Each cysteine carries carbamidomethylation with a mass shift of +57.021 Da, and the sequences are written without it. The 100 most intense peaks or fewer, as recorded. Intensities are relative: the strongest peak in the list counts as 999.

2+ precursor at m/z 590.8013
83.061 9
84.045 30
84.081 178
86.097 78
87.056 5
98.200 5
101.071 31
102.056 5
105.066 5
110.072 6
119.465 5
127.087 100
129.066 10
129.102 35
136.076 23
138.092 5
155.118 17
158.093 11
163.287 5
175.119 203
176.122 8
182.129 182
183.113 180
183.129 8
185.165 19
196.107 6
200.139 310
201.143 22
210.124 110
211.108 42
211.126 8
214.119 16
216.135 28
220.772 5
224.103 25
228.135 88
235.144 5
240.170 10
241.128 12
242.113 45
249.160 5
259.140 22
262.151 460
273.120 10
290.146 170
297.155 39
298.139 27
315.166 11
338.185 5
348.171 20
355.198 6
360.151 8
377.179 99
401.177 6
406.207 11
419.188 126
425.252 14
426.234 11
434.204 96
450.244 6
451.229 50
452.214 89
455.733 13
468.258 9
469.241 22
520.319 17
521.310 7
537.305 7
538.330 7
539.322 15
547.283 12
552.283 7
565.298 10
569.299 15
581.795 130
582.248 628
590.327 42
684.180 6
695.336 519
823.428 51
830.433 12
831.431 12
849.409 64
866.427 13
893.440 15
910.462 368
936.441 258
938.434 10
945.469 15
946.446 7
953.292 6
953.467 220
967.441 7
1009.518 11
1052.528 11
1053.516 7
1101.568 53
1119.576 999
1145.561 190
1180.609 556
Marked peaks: y1 175.119; y2 290.146; y3 419.188; y4 582.248; y5 695.336; y5^2 348.171; y7 953.467; y8 1052.528; b2 228.135; b3 315.166; y1-NH3 158.093; y2-NH3 273.120; y3-H2O 401.177; y6-NH3 849.409; y7-NH3 936.441; b2-H2O 210.124; b2-NH3 211.108; b3-H2O 297.155; b3-NH3 298.139; b4-H2O 468.258; b4-NH3 469.241; a1 101.071; a2 200.139; p-H2O^2 581.795; SK[+43.0058]-H2O internal 241.128; SK[+43.0058] internal 259.140; immonium E-H2O 84.045; immonium L/I 86.097; immonium E 102.056; immonium Y 136.076; y1 13C 176.122; a2 13C 201.143; b2-H2O 13C 211.126
Proposed sequence: QVSK[+43.0058]IYEDR [0.90]
Modifications: carbamylation on K4; Monoisotopic mass: 1179.5884 Da; Precursor mass error: -0.3 ppm; Backbone bonds with an ion: 8 of 8; Residues whose order the peaks leave open: none

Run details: The sample is from Pseudomonas aeruginosa BWHPSA046. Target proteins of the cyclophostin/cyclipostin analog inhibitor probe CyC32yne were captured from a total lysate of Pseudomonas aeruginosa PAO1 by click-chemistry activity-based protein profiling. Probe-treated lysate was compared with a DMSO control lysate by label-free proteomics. Sample details: strain: PAO1; material: total cell lysate; extract: streptavidin enrichment of desthiobiotin-clicked proteins. Cleaved with trypsin. Mass spectrometer used: Q Exactive Plus. Where isotope peaks gave a fragment's charge, it was converted to its singly charged m/z.